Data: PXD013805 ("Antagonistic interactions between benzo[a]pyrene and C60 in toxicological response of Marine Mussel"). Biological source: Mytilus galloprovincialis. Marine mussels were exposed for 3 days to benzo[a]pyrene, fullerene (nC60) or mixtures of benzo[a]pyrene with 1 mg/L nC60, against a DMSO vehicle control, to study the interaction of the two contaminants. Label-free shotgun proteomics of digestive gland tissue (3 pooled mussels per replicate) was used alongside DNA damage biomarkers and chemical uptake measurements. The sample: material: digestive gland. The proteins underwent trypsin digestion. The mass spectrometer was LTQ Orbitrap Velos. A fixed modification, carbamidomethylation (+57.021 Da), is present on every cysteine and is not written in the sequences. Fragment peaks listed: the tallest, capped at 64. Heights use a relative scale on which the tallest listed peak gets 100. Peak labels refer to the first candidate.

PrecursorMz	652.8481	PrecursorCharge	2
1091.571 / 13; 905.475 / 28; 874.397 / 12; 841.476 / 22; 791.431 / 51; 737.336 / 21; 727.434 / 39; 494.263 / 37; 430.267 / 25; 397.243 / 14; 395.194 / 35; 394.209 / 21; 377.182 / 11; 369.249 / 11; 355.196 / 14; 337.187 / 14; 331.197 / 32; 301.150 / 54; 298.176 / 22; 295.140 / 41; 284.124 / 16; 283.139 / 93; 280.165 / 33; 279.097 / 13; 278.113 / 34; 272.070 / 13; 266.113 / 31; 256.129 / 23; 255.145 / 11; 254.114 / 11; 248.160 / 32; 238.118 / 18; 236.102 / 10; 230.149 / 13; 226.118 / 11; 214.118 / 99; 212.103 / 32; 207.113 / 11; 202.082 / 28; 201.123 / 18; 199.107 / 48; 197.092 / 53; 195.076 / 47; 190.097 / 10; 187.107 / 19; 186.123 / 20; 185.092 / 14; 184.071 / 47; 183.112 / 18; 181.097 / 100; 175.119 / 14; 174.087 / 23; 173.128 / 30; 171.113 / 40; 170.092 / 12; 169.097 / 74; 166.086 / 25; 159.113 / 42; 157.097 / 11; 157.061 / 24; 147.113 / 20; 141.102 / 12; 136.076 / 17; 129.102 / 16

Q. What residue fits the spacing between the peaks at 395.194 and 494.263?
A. They sit 99.069 apart, and that matches valine (V) (residue mass 99.068).

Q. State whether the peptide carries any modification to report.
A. Yes, specifically oxidation on M10.

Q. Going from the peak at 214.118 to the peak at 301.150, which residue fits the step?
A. They sit 87.032 apart, and that matches serine (S) (residue mass 87.032).

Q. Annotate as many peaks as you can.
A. 147.113: y1 +K, 248.160: y2 +T, 395.194: y3 +M(ox), 494.263: y4 +V, 791.431: y7 +PTV, 905.475: y8 +N, 1091.571: y10 +SV, 214.118: b2 +VN, 301.150: b3 +S, 129.102: y1-H2O, 230.149: y2-H2O, 331.197: y3-CH4SO, 377.182: y3-H2O, 430.267: y4-CH4SO, 727.434: y7-CH4SO, 841.476: y8-CH4SO, 197.092: b2-NH3, 283.139: b3-H2O, 284.124: b3-NH3, 186.123: a2, 280.165: internal-PTV-H2O, 298.176: internal-PTV, 397.243: internal-PTVV

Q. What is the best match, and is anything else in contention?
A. VNSVNPTVVM(ox)TK
Match probability: 0.99
Competing matches: nothing close

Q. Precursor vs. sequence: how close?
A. Calculated m/z: 652.8476; error: +0.8 ppm.

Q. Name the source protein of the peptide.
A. L-xylulose reductase (MGAL_10B059498, A0A8B6C2A3), residues 195 to 206.